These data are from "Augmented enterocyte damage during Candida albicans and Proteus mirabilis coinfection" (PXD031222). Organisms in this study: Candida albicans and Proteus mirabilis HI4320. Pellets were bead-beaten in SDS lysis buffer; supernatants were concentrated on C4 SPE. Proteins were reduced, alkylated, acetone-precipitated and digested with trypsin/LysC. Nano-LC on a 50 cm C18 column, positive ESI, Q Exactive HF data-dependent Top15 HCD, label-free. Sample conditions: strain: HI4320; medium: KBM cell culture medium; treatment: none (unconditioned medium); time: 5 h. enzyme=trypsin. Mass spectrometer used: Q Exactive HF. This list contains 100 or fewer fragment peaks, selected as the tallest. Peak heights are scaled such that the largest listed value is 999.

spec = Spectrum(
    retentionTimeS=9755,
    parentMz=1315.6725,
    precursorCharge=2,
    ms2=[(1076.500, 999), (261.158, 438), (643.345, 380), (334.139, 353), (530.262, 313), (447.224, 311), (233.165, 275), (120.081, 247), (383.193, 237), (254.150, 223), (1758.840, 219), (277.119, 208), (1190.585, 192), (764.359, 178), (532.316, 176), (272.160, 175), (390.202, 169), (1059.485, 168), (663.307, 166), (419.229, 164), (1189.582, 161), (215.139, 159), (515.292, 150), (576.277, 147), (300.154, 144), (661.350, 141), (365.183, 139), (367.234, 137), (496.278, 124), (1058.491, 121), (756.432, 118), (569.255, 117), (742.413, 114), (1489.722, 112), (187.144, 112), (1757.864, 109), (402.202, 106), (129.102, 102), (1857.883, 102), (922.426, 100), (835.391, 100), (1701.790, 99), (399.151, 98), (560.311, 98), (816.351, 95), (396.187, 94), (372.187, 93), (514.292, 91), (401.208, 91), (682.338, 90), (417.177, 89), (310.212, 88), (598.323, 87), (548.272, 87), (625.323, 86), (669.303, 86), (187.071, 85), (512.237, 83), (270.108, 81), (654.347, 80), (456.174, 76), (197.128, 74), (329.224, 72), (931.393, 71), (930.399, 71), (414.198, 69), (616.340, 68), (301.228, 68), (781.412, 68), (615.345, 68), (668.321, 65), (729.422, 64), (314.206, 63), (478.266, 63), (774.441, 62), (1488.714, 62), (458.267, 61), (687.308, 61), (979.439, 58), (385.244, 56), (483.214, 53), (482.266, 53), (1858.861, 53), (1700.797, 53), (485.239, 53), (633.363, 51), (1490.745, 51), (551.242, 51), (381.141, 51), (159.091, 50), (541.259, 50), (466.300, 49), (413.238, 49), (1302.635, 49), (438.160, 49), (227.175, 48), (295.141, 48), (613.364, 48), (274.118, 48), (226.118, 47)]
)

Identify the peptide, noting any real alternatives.
LFEGITIVGPDGEILPGSATSWENK
Certainty: 99%

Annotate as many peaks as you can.
imm F 120.081
y1-H2O 129.102
imm W 159.091
a2 233.165
internal VGP 254.150
b2 261.158
internal GPD 270.108
internal GIT 272.160
internal EGI 300.154
internal TIV 314.206
internal FEG 334.139
internal IVGP 367.234
b3-H2O 372.187
internal GITI 385.244
b3 390.202
internal PDGE 399.151
internal GEIL 413.238
internal PGSAT 414.198
a4 419.229
b4 447.224
internal PDGEI 512.237
a5 532.316
b5 560.311
y4 576.277
internal PDGEIL 625.323
a6 633.363
b6-H2O 643.345
b6 661.350
y5 663.307
b7-H2O 756.432
y6 764.359
b7 774.441
y7 835.391
y8 922.426
y9 979.439
y10-H2O 1058.491
y10-NH3 1059.485
y10 1076.500
y11 1189.582
y11 isotope 1190.585
y14 1488.714
y16 1700.797
y16 isotope 1701.790
y17 1757.864

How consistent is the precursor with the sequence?
Calculation gives m/z 1315.6711, hence an error of +1.1 ppm.

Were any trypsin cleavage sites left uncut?
Missed cleavages: none.